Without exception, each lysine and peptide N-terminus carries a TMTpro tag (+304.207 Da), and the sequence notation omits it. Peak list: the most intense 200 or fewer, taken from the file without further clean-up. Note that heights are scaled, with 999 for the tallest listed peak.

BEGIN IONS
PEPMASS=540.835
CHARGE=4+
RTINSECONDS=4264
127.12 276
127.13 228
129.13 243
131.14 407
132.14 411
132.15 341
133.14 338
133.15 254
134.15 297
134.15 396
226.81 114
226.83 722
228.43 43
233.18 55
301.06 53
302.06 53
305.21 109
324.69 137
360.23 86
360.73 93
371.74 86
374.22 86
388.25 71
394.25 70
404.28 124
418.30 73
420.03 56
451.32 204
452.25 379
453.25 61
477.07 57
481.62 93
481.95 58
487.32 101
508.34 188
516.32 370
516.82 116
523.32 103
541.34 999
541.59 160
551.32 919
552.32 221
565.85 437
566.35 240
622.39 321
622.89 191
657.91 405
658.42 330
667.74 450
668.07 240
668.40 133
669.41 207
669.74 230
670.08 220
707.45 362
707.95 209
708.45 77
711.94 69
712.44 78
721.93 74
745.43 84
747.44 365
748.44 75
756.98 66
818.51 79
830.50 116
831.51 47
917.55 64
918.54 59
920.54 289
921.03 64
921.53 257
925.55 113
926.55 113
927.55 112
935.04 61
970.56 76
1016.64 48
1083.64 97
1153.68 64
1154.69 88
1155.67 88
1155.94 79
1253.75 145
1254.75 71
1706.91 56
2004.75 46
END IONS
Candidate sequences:
  M[Oxidation]VPVVALVGRPNVGK - confident
Modified residues: oxidation on M1
Monoisotopic mass: 2159.3110 Da
Intensity explained: 56%
Backbone bonds with an ion: 11 of 14
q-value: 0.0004
Observed mass: 2159.311 Da
What each peak is: 127.12 -> tag reporter, 127.13 -> tag reporter, 129.13 -> tag reporter, 131.14 -> tag reporter, 132.14 -> tag reporter, 132.15 -> tag reporter, 133.14 -> tag reporter, 133.15 -> tag reporter, 134.15 -> tag reporter, 134.15 -> tag reporter, 305.21 -> intact tag, 451.32 -> y1, 452.25 -> b1, 453.25 -> b1+i, 487.32 -> b2-CH4SO, 508.34 -> y2, 516.32 -> y7(2+), 516.82 -> y7(2+)+i, 523.32 -> a2, 551.32 -> b2, 552.32 -> b2+i, 565.85 -> y8(2+), 566.35 -> y8(2+)+i, 622.39 -> y9(2+), 622.89 -> y9(2+)+i, 657.91 -> y10(2+), 658.42 -> y10(2+)+i, 707.45 -> y11(2+), 707.95 -> y11(2+)+i, 708.45 -> y11(2+)+2i, 747.44 -> b4, 748.44 -> b4+i, 756.98 -> y12(2+), 818.51 -> y5, 917.55 -> b6

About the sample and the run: The digest was prepared with trypsin. Spectra from Orbitrap Fusion Lumos.